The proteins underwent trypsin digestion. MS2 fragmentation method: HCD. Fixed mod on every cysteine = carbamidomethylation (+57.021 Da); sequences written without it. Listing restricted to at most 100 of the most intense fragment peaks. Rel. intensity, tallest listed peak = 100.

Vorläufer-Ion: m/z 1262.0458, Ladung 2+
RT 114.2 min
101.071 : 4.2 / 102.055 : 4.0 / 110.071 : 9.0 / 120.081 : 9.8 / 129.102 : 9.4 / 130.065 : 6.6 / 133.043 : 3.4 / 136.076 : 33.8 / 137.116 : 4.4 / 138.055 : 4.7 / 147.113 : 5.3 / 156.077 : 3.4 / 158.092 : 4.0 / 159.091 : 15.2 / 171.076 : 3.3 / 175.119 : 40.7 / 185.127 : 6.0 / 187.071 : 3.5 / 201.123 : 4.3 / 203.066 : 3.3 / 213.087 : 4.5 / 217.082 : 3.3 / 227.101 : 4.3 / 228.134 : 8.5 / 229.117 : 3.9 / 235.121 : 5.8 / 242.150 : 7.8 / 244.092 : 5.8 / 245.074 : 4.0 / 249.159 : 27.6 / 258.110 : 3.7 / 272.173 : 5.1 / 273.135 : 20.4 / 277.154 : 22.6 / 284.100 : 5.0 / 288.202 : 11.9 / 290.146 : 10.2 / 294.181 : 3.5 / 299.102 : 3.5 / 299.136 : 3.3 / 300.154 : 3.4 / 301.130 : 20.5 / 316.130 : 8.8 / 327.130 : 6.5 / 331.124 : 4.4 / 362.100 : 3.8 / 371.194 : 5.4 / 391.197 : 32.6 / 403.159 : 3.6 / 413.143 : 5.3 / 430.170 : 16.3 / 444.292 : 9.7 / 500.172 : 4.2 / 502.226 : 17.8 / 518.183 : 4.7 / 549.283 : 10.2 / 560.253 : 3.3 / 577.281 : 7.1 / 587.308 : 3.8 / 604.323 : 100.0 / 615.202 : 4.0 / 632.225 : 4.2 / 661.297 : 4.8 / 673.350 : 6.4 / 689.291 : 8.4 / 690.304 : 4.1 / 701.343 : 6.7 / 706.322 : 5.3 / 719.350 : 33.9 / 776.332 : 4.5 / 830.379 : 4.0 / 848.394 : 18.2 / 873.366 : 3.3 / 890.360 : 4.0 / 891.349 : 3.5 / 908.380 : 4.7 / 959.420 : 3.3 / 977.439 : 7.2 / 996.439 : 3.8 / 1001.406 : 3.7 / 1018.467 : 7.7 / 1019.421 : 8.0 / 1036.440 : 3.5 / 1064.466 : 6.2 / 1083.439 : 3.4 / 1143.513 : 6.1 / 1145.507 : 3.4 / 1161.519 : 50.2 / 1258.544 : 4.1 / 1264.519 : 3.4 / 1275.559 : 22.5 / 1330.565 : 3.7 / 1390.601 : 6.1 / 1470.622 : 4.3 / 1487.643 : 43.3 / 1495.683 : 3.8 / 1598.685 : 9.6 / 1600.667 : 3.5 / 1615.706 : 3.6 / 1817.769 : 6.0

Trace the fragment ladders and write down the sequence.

For the precursor at m/z 1262.0458 in charge state 2+, the neutral mass is 2522.077 Da.

y series from the C-terminal end, starting value H2O + H+ (19.018):
y1 175.119: +156.101 = R
y2 288.202: +113.083 = L/I
y ion 444.292: +156.090 = possibly R, or G + V
y ion 604.323: +160.031 = C(+57.02)
y ion 719.350: +115.027 = possibly D
y ion 848.394: +129.044 = E
y ion 977.439: +129.045 = E
y ion 1064.466: +87.027 = S
y ion 1161.519: +97.053 = P
y ion 1275.559: +114.040 = N
y ion 1390.601: +115.042 = D
y ion 1487.643: +97.042 = P
y ion 1615.706: +128.063 = Q
y ion 1817.769: +202.063 = possibly A + M, or D + S
Beyond the last y ion, up to the whole peptide (MH+): 705.32 = a stretch of undetermined residues

Beginning at a proton (1.007), read the b ions from the N-terminus:
b2 277.154: +276.147 = possibly L/I + Y
b3 391.197: +114.043 = N
b4 577.281: +186.084 = W
b5 706.322: +129.041 = E
b7 908.380: +202.058 = possibly A + M, or D + S
b8 1036.440: +128.060 = Q

Partial sequence: [gap 276.147]NWE[gap 202.058]QPDNPSEE[gap 115.027]C[gap 156.090]LR. L is written for L/I.

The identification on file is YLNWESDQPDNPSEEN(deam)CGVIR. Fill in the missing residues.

YL weighs 276.147, for the gap of 276.147.
SD weighs 202.059, for the gap of 202.058.
N(deam) weighs 115.027, for the gap of 115.027.
GV weighs 156.090, for the gap of 156.090.
Peptide mass: 2522.066 Da (calculated).

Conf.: confident
Assignments:
101.071 imm. Q
102.055 imm. E
133.043 imm. C(cam)
136.076 imm. Y
158.092 y1-NH3
159.091 imm. W
175.119 y1
203.066 SD internal
213.087 PD internal
217.082 ES internal
228.134 LN internal
244.092 DQ internal
249.159 a2
273.135 NW-CO internal
277.154 b2
288.202 y2
299.136 NPS internal
301.130 NW internal
316.130 WE internal
327.130 PDN internal
331.124 SDQ internal
391.197 b3
403.159 WES internal
430.170 NWE internal
444.292 y4
549.283 a4
560.253 b4-NH3
577.281 b4
604.323 y5
689.291 b5-NH3
706.322 b5
719.350 y6
776.332 b6-NH3
830.379 y7-H2O
848.394 y7
890.360 b7-H2O
891.349 b7-NH3
908.380 b7
959.420 y8-H2O
977.439 y8
1019.421 b8-NH3
1036.440 b8
1064.466 y9
1143.513 y10-H2O
1161.519 y10
1258.544 y11-NH3
1275.559 y11
1390.601 y12
1470.622 y13-NH3
1487.643 y13
1598.685 y14-NH3
1615.706 y14
1817.769 y16